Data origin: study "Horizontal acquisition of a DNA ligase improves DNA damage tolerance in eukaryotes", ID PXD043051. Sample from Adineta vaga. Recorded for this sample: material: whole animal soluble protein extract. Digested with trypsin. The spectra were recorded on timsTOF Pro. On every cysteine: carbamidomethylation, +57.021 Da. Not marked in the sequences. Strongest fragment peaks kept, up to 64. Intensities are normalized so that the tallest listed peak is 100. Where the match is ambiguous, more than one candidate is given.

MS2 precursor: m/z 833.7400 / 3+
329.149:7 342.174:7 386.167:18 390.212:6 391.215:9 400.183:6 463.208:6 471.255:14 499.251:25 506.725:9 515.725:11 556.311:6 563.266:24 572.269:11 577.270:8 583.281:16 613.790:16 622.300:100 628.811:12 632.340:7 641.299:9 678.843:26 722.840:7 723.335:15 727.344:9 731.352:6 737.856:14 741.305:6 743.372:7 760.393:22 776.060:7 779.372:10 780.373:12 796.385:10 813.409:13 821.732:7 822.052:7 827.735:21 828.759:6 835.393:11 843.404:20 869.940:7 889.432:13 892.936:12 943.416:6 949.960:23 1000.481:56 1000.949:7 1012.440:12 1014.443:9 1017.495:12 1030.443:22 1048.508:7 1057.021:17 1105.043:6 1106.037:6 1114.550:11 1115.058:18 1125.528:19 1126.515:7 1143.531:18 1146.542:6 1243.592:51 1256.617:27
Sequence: EHIEFATDSLLPEQEQEINTR
Probability correct: 99%
Elemental formula: C107H167N29O40
Mass error: +2.3 ppm
Bonds covered: 11 of 20
Precursor neutral mass: 2498.198 Da
Stretches of unproven order: E1-A6, T7-D8, E17-I18, N19-R21
Fragment matches: 386.167 int. QEQ; 390.212 y3; 463.208 b8-H2O²⁺; 506.725 b9-H2O²⁺; 515.725 b9²⁺; 563.266 b10-H2O²⁺; 572.269 b10²⁺; 613.790 y10-NH3²⁺; 622.300 y10²⁺; 628.811 b11²⁺; 632.340 y5; 678.843 y11²⁺; 727.344 b6; 741.305 int. PEQEQE; 743.372 y6-NH3; 760.393 y6; 827.735 prec-H2O³⁺; 889.432 y7; 943.416 b8; 1000.481 y8-NH3; 1012.440 b9-H2O; 1017.495 y8; 1030.443 b9; 1125.528 b10-H2O; 1143.531 b10; 1146.542 y9; 1243.592 y10; 1256.617 b11